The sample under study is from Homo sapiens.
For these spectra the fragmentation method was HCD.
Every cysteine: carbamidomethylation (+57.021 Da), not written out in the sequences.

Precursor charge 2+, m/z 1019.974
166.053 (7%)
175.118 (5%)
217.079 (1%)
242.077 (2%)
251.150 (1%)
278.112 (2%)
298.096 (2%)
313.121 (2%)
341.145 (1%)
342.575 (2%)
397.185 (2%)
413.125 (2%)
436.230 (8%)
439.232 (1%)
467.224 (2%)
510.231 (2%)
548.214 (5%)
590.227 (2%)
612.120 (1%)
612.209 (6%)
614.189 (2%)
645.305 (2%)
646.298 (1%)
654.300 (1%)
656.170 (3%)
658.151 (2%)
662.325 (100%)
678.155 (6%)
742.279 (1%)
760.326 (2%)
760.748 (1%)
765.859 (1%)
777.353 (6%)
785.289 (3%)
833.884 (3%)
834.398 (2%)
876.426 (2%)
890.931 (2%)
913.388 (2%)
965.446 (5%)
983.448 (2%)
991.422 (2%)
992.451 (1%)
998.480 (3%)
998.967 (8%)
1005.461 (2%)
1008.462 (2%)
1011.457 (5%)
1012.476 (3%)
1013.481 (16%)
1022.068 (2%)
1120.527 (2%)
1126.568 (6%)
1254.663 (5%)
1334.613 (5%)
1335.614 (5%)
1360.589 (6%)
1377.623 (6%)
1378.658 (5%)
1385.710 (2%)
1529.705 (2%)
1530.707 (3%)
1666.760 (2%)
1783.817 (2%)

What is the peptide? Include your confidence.
(+43.01)-SELHCDKLHVDPENFR
Match confidence: 0.99

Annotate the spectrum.
175.118 y1, 242.077 b2-H2O, 251.150 LH internal, 298.096 HC internal, 341.145 PEN internal, 413.125 HCD internal, 436.230 y3, 510.231 b4, 645.305 y5-NH3, 662.325 y5, 760.326 y6-NH3, 777.353 y6, 785.289 b6, 833.884 y13++, 876.426 y7, 913.388 b7, 1008.462 b8-H2O, 1011.457 parent-NH3++, 1013.481 y8, 1126.568 y9, 1254.663 y10, 1360.589 b11-NH3, 1377.623 b11, 1529.705 y12, 1530.707 y12 isotope, 1666.760 y13

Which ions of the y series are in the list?
y1, y3, y5, y6, y7, y8, y9, y10, y12 and y13.

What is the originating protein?
Hemoglobin subunit delta (HBD, P02042), residues 90 to 105; number of other genes with the same peptide: 1.

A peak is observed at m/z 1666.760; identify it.
m/z 1666.760 is y13: the last 13 residues (HCDKLHVDPENFR), charge 1+.

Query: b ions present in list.
b4, b6, b7 and b11.